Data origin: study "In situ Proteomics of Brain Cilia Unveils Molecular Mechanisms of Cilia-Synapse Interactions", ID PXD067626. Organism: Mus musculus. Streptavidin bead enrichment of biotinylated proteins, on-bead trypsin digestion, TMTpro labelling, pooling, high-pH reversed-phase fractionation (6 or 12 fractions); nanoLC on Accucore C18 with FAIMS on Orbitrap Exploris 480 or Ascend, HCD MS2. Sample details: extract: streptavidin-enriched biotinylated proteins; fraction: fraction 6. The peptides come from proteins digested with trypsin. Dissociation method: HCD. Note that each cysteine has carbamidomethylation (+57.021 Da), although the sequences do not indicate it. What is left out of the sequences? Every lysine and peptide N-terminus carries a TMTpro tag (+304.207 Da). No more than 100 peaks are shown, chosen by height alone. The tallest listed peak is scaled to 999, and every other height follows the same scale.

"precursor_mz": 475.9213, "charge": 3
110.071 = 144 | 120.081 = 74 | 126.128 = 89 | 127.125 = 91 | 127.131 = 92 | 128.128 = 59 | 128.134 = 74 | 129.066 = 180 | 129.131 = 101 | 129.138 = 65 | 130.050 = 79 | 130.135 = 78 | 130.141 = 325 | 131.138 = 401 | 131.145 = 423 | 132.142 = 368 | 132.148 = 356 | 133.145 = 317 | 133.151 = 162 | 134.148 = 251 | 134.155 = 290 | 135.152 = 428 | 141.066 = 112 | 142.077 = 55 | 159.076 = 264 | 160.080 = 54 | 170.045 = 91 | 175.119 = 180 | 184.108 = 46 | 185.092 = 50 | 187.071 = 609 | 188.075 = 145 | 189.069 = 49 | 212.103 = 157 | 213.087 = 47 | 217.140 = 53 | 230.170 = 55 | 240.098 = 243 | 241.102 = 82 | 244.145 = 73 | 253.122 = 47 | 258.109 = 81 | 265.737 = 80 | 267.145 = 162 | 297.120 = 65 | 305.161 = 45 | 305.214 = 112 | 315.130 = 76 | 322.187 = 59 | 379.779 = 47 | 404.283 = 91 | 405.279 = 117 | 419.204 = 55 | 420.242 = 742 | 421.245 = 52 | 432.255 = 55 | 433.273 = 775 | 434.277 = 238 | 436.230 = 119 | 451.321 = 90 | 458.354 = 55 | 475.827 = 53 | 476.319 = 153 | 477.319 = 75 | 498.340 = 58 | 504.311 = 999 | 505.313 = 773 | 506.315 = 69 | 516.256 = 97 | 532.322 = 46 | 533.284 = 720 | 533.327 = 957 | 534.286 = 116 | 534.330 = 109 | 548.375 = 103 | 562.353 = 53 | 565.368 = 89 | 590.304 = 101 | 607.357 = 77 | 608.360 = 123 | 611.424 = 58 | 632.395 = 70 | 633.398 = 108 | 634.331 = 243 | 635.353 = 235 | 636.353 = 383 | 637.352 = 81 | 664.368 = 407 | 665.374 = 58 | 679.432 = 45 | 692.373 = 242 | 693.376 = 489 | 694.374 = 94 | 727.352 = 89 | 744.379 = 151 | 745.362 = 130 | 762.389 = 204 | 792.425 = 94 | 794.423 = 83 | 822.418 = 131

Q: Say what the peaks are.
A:
175.119,y1 +R
322.187,y2 +F
436.230,y3 +N
533.284,y4 +P
267.145,y4++
634.331,y5 +T
762.389,y6 +Q
420.242,b1 +D
533.327,b2 +L
664.368,b3 +M
792.425,b4 +Q
305.161,y2-NH3
419.204,y3-NH3
516.256,y4-NH3
744.379,y6-H2O
745.362,y6-NH3
120.081,imm F
305.214,whole tag
126.128,reporter ion
127.125,reporter ion
127.131,reporter ion
128.128,reporter ion
128.134,reporter ion
129.131,reporter ion
129.138,reporter ion
130.135,reporter ion
130.141,reporter ion
131.138,reporter ion
131.145,reporter ion
132.142,reporter ion
132.148,reporter ion
133.145,reporter ion
133.151,reporter ion
134.148,reporter ion
134.155,reporter ion
135.152,reporter ion
421.245,b1 isotope
534.286,y4 isotope
534.330,b2 isotope
665.374,b3 isotope

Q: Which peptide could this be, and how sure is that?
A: DLMQTPNFR
Estimated probability: 99%

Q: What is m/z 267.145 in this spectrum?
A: The signal at m/z 267.145 is annotated y4++: the last 4 residues (PNFR), charge 2+.

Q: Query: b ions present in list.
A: b1, b2, b3 and b4.